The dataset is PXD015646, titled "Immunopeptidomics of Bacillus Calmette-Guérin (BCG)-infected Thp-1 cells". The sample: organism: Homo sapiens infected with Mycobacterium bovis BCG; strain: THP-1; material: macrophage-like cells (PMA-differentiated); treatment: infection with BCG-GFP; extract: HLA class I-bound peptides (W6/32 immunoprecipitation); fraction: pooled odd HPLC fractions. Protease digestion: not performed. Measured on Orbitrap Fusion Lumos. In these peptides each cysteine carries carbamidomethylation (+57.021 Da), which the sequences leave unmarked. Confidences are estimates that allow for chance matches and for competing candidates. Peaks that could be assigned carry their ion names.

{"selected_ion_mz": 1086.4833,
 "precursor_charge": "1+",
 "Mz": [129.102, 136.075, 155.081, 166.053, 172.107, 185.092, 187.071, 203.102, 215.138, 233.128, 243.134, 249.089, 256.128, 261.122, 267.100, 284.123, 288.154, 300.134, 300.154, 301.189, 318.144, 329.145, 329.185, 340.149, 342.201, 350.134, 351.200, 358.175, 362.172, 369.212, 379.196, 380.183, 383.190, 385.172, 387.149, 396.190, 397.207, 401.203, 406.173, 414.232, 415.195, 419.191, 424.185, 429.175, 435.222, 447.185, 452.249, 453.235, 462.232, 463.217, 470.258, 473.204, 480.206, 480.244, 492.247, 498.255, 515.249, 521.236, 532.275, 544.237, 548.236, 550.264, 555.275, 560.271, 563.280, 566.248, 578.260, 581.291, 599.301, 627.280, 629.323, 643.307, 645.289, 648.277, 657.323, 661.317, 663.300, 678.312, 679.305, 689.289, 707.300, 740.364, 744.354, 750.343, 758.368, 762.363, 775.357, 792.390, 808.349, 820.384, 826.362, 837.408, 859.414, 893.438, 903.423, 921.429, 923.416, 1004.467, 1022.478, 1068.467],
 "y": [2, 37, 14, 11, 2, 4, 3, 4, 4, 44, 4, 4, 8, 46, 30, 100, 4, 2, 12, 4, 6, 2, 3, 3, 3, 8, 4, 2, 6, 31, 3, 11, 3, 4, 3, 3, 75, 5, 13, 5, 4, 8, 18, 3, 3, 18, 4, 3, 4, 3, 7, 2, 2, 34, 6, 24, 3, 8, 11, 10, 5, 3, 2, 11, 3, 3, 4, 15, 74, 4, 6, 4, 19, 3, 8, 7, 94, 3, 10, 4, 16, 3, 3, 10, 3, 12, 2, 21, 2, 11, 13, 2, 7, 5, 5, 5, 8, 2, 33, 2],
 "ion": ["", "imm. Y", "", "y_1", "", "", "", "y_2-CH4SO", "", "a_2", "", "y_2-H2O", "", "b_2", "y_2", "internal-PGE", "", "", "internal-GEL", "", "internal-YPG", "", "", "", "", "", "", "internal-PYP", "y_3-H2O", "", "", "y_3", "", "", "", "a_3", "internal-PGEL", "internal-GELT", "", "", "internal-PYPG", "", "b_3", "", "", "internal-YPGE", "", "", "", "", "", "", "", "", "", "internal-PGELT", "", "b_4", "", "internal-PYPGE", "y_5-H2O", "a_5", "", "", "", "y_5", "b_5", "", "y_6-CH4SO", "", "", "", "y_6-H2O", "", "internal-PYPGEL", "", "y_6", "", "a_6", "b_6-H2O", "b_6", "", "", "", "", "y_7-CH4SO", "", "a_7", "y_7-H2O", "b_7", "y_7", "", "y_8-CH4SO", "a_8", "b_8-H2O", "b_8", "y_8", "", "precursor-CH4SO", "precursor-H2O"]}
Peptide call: YPYPGELTM(+15.99) 0.99
PTMs: oxidation on M9
Formula: C50H71N9O16S
Calculated mass: 1085.4739 Da
Mass error: +1.9 ppm
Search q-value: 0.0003
From protein: PR domain zinc finger protein 1 (PRDM1, O75626)
Neutral mass: 1085.476 Da
Order not shown by the fragments: none